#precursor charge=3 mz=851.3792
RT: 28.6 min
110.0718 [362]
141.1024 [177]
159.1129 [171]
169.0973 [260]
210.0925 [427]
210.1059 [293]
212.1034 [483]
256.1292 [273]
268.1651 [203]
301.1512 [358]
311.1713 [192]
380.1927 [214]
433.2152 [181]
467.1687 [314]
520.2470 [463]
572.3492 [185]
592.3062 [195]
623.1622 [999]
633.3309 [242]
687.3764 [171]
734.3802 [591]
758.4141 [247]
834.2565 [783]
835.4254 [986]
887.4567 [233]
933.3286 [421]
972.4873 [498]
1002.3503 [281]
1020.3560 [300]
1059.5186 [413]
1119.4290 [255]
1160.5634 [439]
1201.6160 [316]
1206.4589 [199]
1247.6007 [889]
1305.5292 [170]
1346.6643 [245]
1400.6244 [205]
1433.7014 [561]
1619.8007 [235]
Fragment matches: [(433.22, "y5"), (520.25, "y6 +S"), (633.33, "y7 +I"), (734.38, "y8 +T"), (835.43, "y9 +T"), (972.49, "y10 +H"), (1059.52, "y11 +S"), (1160.56, "y12 +T"), (1247.60, "y13 +S"), (1346.66, "y14 +V"), (1433.70, "y15 +S"), (1619.80, "y17 +SV"), (623.16, "b6"), (834.26, "b8 +PN"), (933.33, "b9 +V"), (1020.36, "b10 +S"), (1119.43, "b11 +V"), (1206.46, "b12 +S"), (1305.53, "b13 +V"), (1002.35, "b10-H2O"), (141.10, "AP-CO internal"), (169.10, "AP internal"), (212.10, "PN internal"), (301.15, "NVS internal"), (311.17, "PNV internal"), (110.07, "immonium H")]
Putative peptide: M(ox)SGE(-h2o)C(mmts)APNVSVSVSTSHTTISGGGSR
Certainty: about even
Alternative assignments: M(ox)S(-h2o)GEC(mmts)APNVSVSVSTSHTTISGGGSR [less likely]
Protein's organism: Homo sapiens; Measured neutral mass: 2551.116 Da

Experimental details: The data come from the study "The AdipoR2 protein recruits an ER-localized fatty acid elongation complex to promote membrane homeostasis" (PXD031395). Organisms in this study: Caenorhabditis elegans and Homo sapiens. Enzyme used for proteolysis: trypsin. Method used for fragmentation: HCD.